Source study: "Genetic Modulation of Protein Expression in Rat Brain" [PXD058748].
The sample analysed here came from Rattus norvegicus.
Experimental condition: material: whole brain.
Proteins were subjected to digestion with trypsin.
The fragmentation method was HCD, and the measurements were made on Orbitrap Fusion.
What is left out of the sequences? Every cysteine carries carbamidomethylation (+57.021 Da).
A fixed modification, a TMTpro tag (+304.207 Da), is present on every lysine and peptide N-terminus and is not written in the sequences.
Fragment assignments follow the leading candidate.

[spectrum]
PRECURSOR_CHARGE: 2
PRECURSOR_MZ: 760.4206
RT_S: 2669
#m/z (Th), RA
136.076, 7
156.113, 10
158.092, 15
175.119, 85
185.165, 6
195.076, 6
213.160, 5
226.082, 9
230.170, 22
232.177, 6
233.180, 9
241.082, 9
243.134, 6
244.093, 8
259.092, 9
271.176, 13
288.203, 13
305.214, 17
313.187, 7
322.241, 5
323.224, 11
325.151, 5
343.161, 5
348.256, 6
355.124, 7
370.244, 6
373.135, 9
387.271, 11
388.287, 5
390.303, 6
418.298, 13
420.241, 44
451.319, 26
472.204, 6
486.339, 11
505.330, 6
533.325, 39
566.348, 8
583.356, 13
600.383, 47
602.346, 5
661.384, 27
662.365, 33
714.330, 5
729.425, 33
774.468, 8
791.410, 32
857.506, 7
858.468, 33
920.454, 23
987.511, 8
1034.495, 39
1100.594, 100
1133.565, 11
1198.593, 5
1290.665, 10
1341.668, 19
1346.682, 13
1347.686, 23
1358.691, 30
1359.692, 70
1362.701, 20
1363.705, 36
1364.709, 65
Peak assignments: 1100.594 is y9; 175.119 is y1; 600.383 is y5; 420.241 is b1; 1034.495 is b6; 533.325 is b2; 662.365 is b3; 858.468 is y7; 729.425 is y6; 791.410 is b4; 920.454 is b5; 305.214 is whole tag; 158.092 is y1-NH3; 271.176 is y2-NH3; 288.203 is y2; 583.356 is y5-NH3; 486.339 is y4; 387.271 is y3; 1133.565 is b7; 259.092 is internal-EE; 241.082 is internal-EE-H2O; 226.082 is internal-EN-H2O; 373.135 is internal-EEN; 987.511 is y8; 244.093 is internal-EN; 313.187 is internal-NVV; 355.124 is internal-EEN-H2O; 505.330 is a2; 370.244 is y3-NH3; 185.165 is internal-VL-CO; 243.134 is internal-LE; 472.204 is internal-EENV; 325.151 is internal-ENV-H2O; 213.160 is internal-VL; 343.161 is internal-ENV
Candidate peptides:
  DLEEENVVLR (prob. 99%)
PTMs: only the fixed ones; Elemental formula: C59[13C]7H111N15[15N]2O23; Precursor error: +3.4 ppm; Source protein: Trafficking kinesin protein 1 (Trak1, A0A8I6AI05); Protein positions: 247-256; Precursor neutral mass: 1518.827 Da